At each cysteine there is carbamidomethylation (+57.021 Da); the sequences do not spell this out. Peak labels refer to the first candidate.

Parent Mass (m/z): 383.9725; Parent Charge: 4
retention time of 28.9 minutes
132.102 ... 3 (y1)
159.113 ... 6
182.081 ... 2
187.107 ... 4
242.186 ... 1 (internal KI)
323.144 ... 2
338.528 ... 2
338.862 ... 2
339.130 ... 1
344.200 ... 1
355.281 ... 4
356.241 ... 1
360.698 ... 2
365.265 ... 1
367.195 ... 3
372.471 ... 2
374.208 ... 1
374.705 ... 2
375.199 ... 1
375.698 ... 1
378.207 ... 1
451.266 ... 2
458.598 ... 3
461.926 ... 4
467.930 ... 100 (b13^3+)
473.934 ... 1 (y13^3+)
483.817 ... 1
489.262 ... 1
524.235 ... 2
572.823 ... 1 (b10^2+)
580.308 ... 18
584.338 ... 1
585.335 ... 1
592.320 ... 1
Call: LM(ox)DKIKVDGKTGVL
Est. probability: 45%
Precursor neutral mass: 1531.861 Da

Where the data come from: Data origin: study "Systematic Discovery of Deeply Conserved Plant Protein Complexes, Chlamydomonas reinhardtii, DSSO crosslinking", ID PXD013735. organism=Chlamydomonas reinhardtii. Co-fractionation and crosslinking mass spectrometry to discover conserved protein complexes in Chlamydomonas reinhardtii. A native cell extract was separated by size exclusion chromatography. Each fraction was crosslinked with DSSO and digested with trypsin or chymotrypsin, and each digest was run twice. Sample details: run type: fraction series; strain: UTEX 90; material: whole-cell native extract; treatment: DSSO crosslinking (0.5 mM, 1 hour); extract: size exclusion chromatography fraction of native extract; fraction: SEC fraction 10. Digested with chymotrypsin. The mass spectrometer used was Orbitrap Fusion Lumos, with CID as the fragmentation method.